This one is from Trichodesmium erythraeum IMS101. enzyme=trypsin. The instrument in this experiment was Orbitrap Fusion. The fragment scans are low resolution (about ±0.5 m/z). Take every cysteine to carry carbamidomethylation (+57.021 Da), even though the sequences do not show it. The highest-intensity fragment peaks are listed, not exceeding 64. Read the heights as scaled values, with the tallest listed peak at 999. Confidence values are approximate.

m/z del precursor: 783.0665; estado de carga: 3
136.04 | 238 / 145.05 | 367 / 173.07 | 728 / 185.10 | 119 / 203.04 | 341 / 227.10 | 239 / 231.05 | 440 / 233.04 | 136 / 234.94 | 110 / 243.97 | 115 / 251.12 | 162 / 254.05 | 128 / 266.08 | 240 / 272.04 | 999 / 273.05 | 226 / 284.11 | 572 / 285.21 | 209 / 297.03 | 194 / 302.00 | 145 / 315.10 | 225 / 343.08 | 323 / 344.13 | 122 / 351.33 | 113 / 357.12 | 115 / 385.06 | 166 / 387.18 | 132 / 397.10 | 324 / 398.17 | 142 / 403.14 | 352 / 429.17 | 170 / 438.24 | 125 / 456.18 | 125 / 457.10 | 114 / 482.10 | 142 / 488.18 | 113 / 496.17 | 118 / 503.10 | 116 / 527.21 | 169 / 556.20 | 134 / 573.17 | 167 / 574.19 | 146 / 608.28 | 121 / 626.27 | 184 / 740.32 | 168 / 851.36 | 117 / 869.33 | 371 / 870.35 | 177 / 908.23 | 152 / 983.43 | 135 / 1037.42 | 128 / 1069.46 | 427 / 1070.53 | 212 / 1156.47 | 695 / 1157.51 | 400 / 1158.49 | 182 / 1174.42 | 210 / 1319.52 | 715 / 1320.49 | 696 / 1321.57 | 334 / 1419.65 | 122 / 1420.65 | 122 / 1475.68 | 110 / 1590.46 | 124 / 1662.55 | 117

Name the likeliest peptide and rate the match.
TAVMVALADGVYSSIEDEVLHK
Match confidence: 99%

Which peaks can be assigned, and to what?
136.04 imm Y, 145.05 a2+, 173.07 b2+, 254.05 b3-H2O+, 266.08 y2-H2O+, 272.04 b3+, 284.11 y2+, 385.06 b4-H2O+, 397.10 y3+, 403.14 b4+, 496.17 y4+, 573.17 b6+, 608.28 y5-NH3+, 740.32 y6+, 851.36 y7-H2O+, 869.33 y7+, 870.35 y7+ isotope, 1069.46 y9+, 1070.53 y9+ isotope, 1156.47 y10+, 1157.51 y10+ isotope, 1319.52 y11+, 1320.49 y11+ isotope, 1475.68 y13+